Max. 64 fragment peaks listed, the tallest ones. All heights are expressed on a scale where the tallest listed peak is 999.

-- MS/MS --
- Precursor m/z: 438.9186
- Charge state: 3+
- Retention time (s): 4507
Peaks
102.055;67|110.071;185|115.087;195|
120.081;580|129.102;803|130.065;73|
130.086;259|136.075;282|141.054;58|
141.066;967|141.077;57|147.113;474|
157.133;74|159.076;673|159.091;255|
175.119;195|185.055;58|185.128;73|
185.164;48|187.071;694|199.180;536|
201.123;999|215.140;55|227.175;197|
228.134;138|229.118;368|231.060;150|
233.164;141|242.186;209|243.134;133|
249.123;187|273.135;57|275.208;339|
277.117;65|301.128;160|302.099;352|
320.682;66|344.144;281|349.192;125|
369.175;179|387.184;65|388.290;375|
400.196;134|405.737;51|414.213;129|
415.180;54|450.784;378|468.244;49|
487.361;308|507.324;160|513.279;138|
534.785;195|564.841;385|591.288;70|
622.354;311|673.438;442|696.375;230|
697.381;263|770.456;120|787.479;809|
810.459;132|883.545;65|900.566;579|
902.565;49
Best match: ADDIINWVLKK (confidence 99%)
Modified residues: none; Monoisotopic mass: 1313.7343 Da; Mass error: -0.3 ppm; Bonds covered: 10 of 10; Precursor neutral mass: 1313.734 Da; Residues whose order the peaks leave open: none
Interpreted peaks:
ion	m/z
internal DI-CO	201.12
y6	787.48
y1-H2O	129.10
b2	187.07
a2	159.08
y7	900.57
internal II-CO	199.18
y1	147.11
y5	673.44
y9^2	564.84
y7^2	450.78
y3	388.29
internal DI	229.12
b3	302.10
y2	275.21
y10^2	622.35
y4	487.36
internal DDI	344.14
y1-NH3	130.09
imm. W	159.09
internal LK	242.19
internal II	227.18
internal NW	301.13
y8^2	507.32
internal DD	231.06
internal INWV	513.28
internal IN	228.13
internal NWV	400.20
internal INW	414.21
y6-NH3	770.46
a4	387.18
y7-NH3	883.55
internal NW-CO	273.14
b4	415.18

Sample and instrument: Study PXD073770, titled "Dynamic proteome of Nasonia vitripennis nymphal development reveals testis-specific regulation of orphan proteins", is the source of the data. Organism: Nasonia vitripennis. Protease: trypsin. The data come from Q Exactive HF.